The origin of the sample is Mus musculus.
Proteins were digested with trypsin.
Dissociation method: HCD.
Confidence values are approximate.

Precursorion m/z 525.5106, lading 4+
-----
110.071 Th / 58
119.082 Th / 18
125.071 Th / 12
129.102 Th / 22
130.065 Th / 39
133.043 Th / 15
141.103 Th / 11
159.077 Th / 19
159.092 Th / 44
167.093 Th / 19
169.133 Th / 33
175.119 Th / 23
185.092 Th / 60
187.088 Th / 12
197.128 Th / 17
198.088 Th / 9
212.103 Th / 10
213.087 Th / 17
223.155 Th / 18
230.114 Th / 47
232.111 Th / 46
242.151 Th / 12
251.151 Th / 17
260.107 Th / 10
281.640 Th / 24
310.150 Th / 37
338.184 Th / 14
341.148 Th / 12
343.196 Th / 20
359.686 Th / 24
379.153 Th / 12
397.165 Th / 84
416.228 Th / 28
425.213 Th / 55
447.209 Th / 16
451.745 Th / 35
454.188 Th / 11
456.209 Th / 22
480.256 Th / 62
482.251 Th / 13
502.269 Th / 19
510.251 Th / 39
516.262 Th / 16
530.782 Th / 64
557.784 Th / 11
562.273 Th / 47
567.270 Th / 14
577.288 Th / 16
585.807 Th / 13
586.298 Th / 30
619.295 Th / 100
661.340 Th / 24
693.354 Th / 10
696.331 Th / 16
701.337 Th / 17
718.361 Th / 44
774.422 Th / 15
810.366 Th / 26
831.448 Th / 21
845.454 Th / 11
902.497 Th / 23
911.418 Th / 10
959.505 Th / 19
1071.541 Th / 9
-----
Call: C(cam)VHIWNTQTGALVH(cam)SYR
Probability: 75%
Next best: nothing close
Annotated peaks:
* 110.071 = Imm-H
* 133.043 = a1
* 159.077 = internal TG
* 159.092 = Imm-W
* 175.119 = y1
* 212.103 = internal TQ-H2O
* 223.155 = internal HI-CO
* 230.114 = internal TQ
* 232.111 = a2
* 242.151 = internal GAL
* 251.151 = internal HI
* 260.107 = b2
* 310.150 = y4++
* 338.184 = y2
* 343.196 = internal TGAL
* 359.686 = y5++
* 379.153 = b3-H2O
* 397.165 = b3
* 416.228 = y6++
* 425.213 = y3
* 447.209 = b7-H2O++
* 451.745 = y7++
* 456.209 = b7++
* 480.256 = y8++
* 510.251 = b4
* 530.782 = y9++
* 585.807 = y10-H2O++
* 586.298 = y10-NH3++
* 619.295 = y4
* 693.354 = y12-H2O++
* 696.331 = b5
* 701.337 = y5-NH3
* 718.361 = y5
* 810.366 = b6
* 831.448 = y6
* 902.497 = y7
* 911.418 = b7
* 959.505 = y8